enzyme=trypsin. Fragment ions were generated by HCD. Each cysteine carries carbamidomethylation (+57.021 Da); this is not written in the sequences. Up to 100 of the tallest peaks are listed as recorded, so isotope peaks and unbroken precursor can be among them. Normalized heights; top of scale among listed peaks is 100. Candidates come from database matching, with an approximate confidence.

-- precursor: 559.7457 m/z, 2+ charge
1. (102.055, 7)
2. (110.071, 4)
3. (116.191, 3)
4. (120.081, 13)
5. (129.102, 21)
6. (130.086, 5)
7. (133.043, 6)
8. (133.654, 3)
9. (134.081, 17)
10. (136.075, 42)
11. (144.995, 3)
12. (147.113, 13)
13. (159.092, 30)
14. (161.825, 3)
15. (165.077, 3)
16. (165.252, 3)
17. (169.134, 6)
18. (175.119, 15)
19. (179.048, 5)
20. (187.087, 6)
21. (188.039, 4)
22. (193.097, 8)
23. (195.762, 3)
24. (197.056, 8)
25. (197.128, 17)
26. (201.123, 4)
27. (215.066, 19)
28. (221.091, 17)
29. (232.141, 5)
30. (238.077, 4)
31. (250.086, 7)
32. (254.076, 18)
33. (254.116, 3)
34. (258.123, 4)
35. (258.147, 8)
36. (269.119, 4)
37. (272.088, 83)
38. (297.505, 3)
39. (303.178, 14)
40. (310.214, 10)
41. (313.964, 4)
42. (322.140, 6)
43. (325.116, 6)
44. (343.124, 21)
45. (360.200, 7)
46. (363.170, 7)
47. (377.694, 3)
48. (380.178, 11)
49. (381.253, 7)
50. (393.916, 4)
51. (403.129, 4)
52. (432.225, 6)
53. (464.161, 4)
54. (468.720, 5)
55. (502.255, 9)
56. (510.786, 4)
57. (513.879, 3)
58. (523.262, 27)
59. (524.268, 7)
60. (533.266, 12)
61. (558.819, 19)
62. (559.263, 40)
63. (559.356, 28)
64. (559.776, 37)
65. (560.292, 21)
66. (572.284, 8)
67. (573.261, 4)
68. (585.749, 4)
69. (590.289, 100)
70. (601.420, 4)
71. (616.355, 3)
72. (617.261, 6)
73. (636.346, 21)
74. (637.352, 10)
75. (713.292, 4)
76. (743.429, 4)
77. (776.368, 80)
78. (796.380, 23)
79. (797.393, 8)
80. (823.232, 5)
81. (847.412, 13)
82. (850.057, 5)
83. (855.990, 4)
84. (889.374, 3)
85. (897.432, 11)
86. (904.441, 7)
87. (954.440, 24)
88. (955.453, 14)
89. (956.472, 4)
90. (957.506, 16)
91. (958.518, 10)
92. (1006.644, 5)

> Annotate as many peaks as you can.
y1 +R	175.12
y2 +Q	303.18
y3 +E	432.23
y4 +T	533.27
y5 +G	590.29
y6 +W	776.37
y7 +A	847.41
y8 +G	904.44
b2 +(ac)-DG	215.07
b3 +G	272.09
b4 +A	343.12
y5-H2O	572.28
y5-NH3	573.26
y6-NH3^2+	380.18
b2-H2O	197.06
b3-H2O	254.08
b4-H2O	325.12
AW internal	258.12
imm E	102.06
imm W	159.09

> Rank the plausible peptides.
(ac)-DGGAWGTEQR
Confidence: almost certain, 99%